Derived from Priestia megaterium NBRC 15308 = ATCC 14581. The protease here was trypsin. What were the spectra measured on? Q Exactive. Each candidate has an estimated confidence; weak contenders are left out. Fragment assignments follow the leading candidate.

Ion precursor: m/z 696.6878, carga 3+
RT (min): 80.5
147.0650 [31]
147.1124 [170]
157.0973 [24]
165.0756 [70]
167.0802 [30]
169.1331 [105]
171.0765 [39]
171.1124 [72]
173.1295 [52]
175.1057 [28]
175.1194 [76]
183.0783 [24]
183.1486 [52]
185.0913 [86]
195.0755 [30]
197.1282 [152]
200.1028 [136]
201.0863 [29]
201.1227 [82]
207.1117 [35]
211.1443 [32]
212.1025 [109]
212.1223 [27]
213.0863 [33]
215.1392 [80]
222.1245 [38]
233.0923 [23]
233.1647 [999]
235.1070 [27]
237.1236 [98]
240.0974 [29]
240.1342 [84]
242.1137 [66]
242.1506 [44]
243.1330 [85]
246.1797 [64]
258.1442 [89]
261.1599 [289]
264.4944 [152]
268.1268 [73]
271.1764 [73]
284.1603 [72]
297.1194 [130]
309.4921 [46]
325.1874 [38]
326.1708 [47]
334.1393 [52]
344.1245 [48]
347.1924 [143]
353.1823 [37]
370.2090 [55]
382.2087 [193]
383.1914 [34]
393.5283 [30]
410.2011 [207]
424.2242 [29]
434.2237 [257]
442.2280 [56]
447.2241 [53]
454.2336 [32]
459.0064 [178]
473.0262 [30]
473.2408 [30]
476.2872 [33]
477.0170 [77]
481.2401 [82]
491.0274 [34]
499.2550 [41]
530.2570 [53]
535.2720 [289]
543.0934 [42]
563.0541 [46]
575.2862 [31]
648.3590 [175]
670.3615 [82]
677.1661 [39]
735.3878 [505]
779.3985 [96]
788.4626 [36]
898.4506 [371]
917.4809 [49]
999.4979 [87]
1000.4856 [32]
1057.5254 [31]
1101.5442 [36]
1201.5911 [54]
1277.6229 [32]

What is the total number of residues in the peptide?
20 residues.

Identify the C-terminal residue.
K (lysine).

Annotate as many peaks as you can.
- y1, 147.1124
- int GL, 171.1124
- int SL-CO, 173.1295
- int AE-H2O, 183.0783
- int LT-H2O, 197.1282
- int AQ, 200.1028
- int AE, 201.0863
- int SL, 201.1227
- int LT, 215.1392
- a2, 233.1647
- int AGL, 242.1506
- int LE, 243.1330
- y2-H2O, 258.1442
- b2, 261.1599
- y3, 347.1924
- int GLAQ, 370.2090
- y4, 434.2237
- b4, 447.2241
- y5, 535.2720
- b6, 575.2862
- y6, 648.3590
- b7-H2O, 670.3615
- y7, 735.3878
- y8, 898.4506
- y9, 999.4979
- y11, 1201.5911

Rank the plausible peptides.
FLEGAGLAQTTTYSLTSAEK
Posterior probability: 0.99

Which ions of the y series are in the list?
y1, y3, y4, y5, y6, y7, y8, y9 and y11.

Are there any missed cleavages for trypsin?
Missed sites: 0.

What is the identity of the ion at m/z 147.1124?
The signal at m/z 147.1124 corresponds to y1, namely the last residue (K), charge 1+.

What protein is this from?
Phenylalanine--tRNA ligase beta subunit (pheT, A0A0B6B011), residues 509 to 528.